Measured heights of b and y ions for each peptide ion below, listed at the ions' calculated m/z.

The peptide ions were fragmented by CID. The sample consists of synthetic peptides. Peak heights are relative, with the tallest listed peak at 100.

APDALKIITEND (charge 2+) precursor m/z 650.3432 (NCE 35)
mz=248.088 | int=18 | id=y2 / mz=284.124 | int=7 | id=b3 / mz=355.161 | int=6 | id=b4 / mz=377.130 | int=4 | id=y3 / mz=416.724 | int=1 | id=y7++ / mz=462.282 | int=5 | id=b9++ / mz=468.245 | int=16 | id=b5 / mz=473.266 | int=2 | id=y8++ /
mz=478.178 | int=40 | id=y4 / mz=526.803 | int=11 | id=b10++ / mz=566.298 | int=7 | id=y10++ / mz=583.824 | int=48 | id=b11++ / mz=591.262 | int=13 | id=y5 / mz=596.340 | int=14 | id=b6 / mz=614.825 | int=17 | id=y11++ / mz=704.346 | int=13 | id=y6 /
mz=709.424 | int=17 | id=b7 / mz=822.508 | int=100 | id=b8 / mz=832.441 | int=22 | id=y7 / mz=923.556 | int=24 | id=b9 / mz=945.525 | int=12 | id=y8 / mz=1016.562 | int=6 | id=y9 / mz=1052.599 | int=27 | id=b10 / mz=1131.589 | int=6 | id=y10

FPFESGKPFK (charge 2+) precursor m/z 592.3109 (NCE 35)
mz=245.128 | int=18 | id=b2 / mz=294.181 | int=3 | id=y2 / mz=332.195 | int=1 | id=y6++ / mz=391.234 | int=19 | id=y3 / mz=392.197 | int=10 | id=b3 / mz=396.716 | int=2 | id=y7++ / mz=445.724 | int=2 | id=b8++ / mz=470.250 | int=28 | id=y8++ /
mz=519.329 | int=100 | id=y4 / mz=521.239 | int=17 | id=b4 / mz=576.350 | int=12 | id=y5 / mz=608.271 | int=3 | id=b5 / mz=663.382 | int=28 | id=y6 / mz=665.293 | int=2 | id=b6 / mz=792.425 | int=21 | id=y7 / mz=793.388 | int=23 | id=b7 /
mz=890.441 | int=2 | id=b8 / mz=939.493 | int=35 | id=y8 / mz=1036.546 | int=7 | id=y9 / mz=1037.509 | int=11 | id=b9

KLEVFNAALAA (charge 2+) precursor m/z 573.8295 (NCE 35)
mz=274.176 | int=2 | id=y3 / mz=371.229 | int=1 | id=b3 / mz=437.245 | int=3 | id=b8++ / mz=470.297 | int=7 | id=b4 / mz=493.787 | int=35 | id=b9++ / mz=529.306 | int=100 | id=b10++ / mz=617.366 | int=4 | id=b5 / mz=677.362 | int=3 | id=y7 /
mz=731.409 | int=1 | id=b6 / mz=802.446 | int=3 | id=b7 / mz=873.483 | int=10 | id=b8 / mz=986.567 | int=28 | id=b9

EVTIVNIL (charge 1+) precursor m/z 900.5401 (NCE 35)
mz=443.250 | int=4 | id=b4 / mz=458.297 | int=2 | id=y4 / mz=542.318 | int=10 | id=b5 / mz=571.381 | int=3 | id=y5 / mz=656.361 | int=10 | id=b6 / mz=672.429 | int=4 | id=y6 / mz=769.445 | int=100 | id=b7 / mz=771.497 | int=1 | id=y7

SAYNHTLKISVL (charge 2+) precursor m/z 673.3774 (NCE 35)
mz=231.170 | int=3 | id=y2 / mz=318.202 | int=2 | id=y3 / mz=431.286 | int=3 | id=y4 / mz=436.183 | int=3 | id=b4 / mz=455.790 | int=6 | id=y8++ / mz=458.238 | int=6 | id=b8++ / mz=514.780 | int=12 | id=b9++ / mz=558.296 | int=22 | id=b10++ /
mz=559.381 | int=12 | id=y5 / mz=573.242 | int=16 | id=b5 / mz=594.343 | int=29 | id=y10++ / mz=607.830 | int=100 | id=b11++ / mz=629.861 | int=3 | id=y11++ / mz=773.513 | int=13 | id=y7 / mz=787.373 | int=36 | id=b7 / mz=910.572 | int=15 | id=y8 /
mz=915.468 | int=13 | id=b8 / mz=1028.552 | int=19 | id=b9 / mz=1115.584 | int=7 | id=b10 / mz=1214.653 | int=2 | id=b11

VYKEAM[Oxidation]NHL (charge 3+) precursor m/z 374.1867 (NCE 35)
mz=263.139 | int=4 | id=b2 / mz=429.711 | int=57 | id=y7++ / mz=495.229 | int=4 | id=b8++ / mz=511.242 | int=100 | id=y8++ / mz=730.319 | int=2 | id=y6

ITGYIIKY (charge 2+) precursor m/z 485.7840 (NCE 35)
mz=182.081 | int=20 | id=y1 / mz=215.139 | int=32 | id=b2 / mz=310.176 | int=24 | id=y2 / mz=395.247 | int=6 | id=b7++ / mz=423.260 | int=14 | id=y3 / mz=429.242 | int=3 | id=y7++ / mz=435.224 | int=11 | id=b4 / mz=536.344 | int=16 | id=y4 /
mz=548.308 | int=17 | id=b5 / mz=661.392 | int=32 | id=b6 / mz=699.408 | int=5 | id=y5 / mz=756.429 | int=100 | id=y6 / mz=789.487 | int=40 | id=b7 / mz=857.477 | int=19 | id=y7

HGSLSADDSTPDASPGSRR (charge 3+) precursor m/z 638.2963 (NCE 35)
mz=195.088 | int=12 | id=b2 / mz=282.120 | int=6 | id=b3 / mz=286.667 | int=8 | id=y5++ / mz=330.183 | int=3 | id=y6++ / mz=331.220 | int=2 | id=y2 / mz=365.701 | int=72 | id=y7++ / mz=395.204 | int=5 | id=b4 / mz=471.741 | int=10 | id=y9++ /
mz=475.274 | int=1 | id=y4 / mz=482.236 | int=3 | id=b5 / mz=486.207 | int=1 | id=b10++ / mz=522.265 | int=3 | id=y10++ / mz=553.273 | int=3 | id=b6 / mz=565.781 | int=91 | id=y11++ / mz=572.326 | int=6 | id=y5 / mz=592.247 | int=2 | id=b12++ /
mz=623.295 | int=41 | id=y12++ / mz=659.358 | int=2 | id=y6 / mz=668.300 | int=15 | id=b7 / mz=671.281 | int=5 | id=b14++ / mz=680.808 | int=6 | id=y13++ / mz=716.327 | int=10 | id=y14++ / mz=730.395 | int=12 | id=y7 / mz=759.843 | int=31 | id=y15++ /
mz=783.327 | int=23 | id=b8 / mz=816.385 | int=34 | id=y16++ / mz=845.422 | int=3 | id=y8 / mz=859.901 | int=72 | id=y17++ / mz=870.359 | int=9 | id=b9 / mz=888.411 | int=100 | id=y18++ / mz=942.475 | int=2 | id=y9 / mz=971.406 | int=5 | id=b10 /
mz=1183.486 | int=13 | id=b12

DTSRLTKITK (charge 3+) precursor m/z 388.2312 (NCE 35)
mz=147.113 | int=4 | id=y1 / mz=217.082 | int=14 | id=b2 / mz=230.611 | int=5 | id=b4++ / mz=245.173 | int=3 | id=y4++ / mz=248.160 | int=7 | id=y2 / mz=287.153 | int=1 | id=b5++ / mz=295.697 | int=4 | id=y5++ / mz=337.677 | int=3 | id=b6++ /
mz=352.239 | int=4 | id=y6++ / mz=361.245 | int=27 | id=y3 / mz=430.290 | int=5 | id=y7++ / mz=458.267 | int=8 | id=b8++ / mz=460.215 | int=7 | id=b4 / mz=473.806 | int=100 | id=y8++ / mz=489.340 | int=11 | id=y4 / mz=508.790 | int=7 | id=b9++ /
mz=524.330 | int=12 | id=y9++ / mz=573.299 | int=5 | id=b5 / mz=590.387 | int=4 | id=y5 / mz=674.347 | int=7 | id=b6

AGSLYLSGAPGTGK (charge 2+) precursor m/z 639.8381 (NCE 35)
mz=204.134 | int=3 | id=y2 / mz=216.098 | int=1 | id=b3 / mz=305.182 | int=2 | id=y3 / mz=329.182 | int=5 | id=b4 / mz=362.203 | int=2 | id=y4 / mz=459.256 | int=97 | id=y5 / mz=492.245 | int=17 | id=b5 / mz=530.293 | int=19 | id=y6 /
mz=532.293 | int=3 | id=y11++ / mz=575.809 | int=2 | id=y12++ / mz=587.315 | int=91 | id=y7 / mz=604.320 | int=2 | id=y13++ / mz=605.329 | int=33 | id=b6 / mz=674.347 | int=100 | id=y8 / mz=692.361 | int=23 | id=b7 / mz=749.383 | int=10 | id=b8 /
mz=787.431 | int=65 | id=y9 / mz=820.420 | int=56 | id=b9 / mz=917.473 | int=2 | id=b10 / mz=950.494 | int=37 | id=y10 / mz=974.494 | int=2 | id=b11 / mz=1063.578 | int=1 | id=y11 / mz=1075.542 | int=9 | id=b12 / mz=1132.563 | int=2 | id=b13

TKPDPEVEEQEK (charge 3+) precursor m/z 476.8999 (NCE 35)
mz=147.113 | int=2 | id=y1 / mz=230.150 | int=27 | id=b2 / mz=267.132 | int=2 | id=y4++ / mz=270.145 | int=3 | id=b5++ / mz=276.155 | int=3 | id=y2 / mz=327.203 | int=2 | id=b3 / mz=331.653 | int=11 | id=y5++ / mz=334.666 | int=62 | id=b6++ /
mz=381.187 | int=82 | id=y6++ / mz=384.200 | int=98 | id=b7++ / mz=404.214 | int=8 | id=y3 / mz=442.230 | int=17 | id=b4 / mz=448.722 | int=38 | id=b8++ / mz=494.235 | int=17 | id=y8++ / mz=513.243 | int=10 | id=b9++ / mz=533.257 | int=36 | id=y4 /
mz=539.282 | int=5 | id=b5 / mz=577.272 | int=6 | id=b10++ / mz=600.275 | int=52 | id=y10++ / mz=641.794 | int=22 | id=b11++ / mz=662.299 | int=100 | id=y5 / mz=664.322 | int=6 | id=y11++ / mz=668.325 | int=71 | id=b6 / mz=761.368 | int=43 | id=y6 /
mz=767.393 | int=12 | id=b7 / mz=896.436 | int=2 | id=b8 / mz=987.463 | int=1 | id=y8